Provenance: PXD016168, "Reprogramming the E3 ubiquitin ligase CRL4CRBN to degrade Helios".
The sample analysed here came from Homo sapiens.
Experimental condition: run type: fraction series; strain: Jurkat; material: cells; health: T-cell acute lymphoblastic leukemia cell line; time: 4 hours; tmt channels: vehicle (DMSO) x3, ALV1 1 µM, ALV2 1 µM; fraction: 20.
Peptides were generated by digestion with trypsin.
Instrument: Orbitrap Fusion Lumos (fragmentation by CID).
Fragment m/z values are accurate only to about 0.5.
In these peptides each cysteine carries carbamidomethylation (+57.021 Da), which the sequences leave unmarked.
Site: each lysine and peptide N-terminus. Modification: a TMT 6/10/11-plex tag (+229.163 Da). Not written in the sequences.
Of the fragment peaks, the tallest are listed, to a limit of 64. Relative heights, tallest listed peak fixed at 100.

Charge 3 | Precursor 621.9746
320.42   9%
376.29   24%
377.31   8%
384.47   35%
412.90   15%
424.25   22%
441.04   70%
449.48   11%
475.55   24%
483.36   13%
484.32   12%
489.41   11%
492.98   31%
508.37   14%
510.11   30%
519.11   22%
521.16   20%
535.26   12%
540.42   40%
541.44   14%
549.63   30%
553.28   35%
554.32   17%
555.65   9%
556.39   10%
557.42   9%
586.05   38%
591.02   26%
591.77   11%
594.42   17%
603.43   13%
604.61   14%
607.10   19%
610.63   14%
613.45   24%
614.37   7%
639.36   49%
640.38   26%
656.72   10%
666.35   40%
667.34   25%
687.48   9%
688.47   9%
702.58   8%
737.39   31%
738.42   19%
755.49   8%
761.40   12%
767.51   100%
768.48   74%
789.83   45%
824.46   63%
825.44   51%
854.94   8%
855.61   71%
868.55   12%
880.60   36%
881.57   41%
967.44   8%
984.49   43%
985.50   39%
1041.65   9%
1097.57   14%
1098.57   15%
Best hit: YFVQLCSALEHMH (99%)
Modifications: only the fixed ones | Calculated monoisotopic mass: 1862.9011 Da | Error: +0.5 ppm | Cleavages seen: 11 of 12 | From protein: Serine/threonine-protein kinase Nek7 (NEK7, Q8TDX7) | Measured neutral mass: 1862.902 Da | Cleavage: one end was not made by the enzyme | Order not fixed by the main ion series: Y1-F2
Labelled peaks:
b(4)	767.51
y(7)	824.46
b(3)	639.36
b(11)²⁺	789.83
y(8)	984.49
b(2)	540.42
y(5)	666.35
b(5)	880.60
y(4)	553.28
y(6)	737.39
y(8)²⁺	492.98
y(9)²⁺	549.63
b(8)-H2O²⁺	591.02
b(3) M+1	640.38
y(10)²⁺	613.45
y(3)	424.25
b(6)²⁺	521.16
y(6) M+1	738.42
y(4) M+1	554.32
y(7)²⁺	412.90
y(9)	1097.57
b(2) M+1	541.44
y(4)-H2O	535.26
b(9)²⁺	656.72
b(12)²⁺	854.94
y(8)-NH3	967.44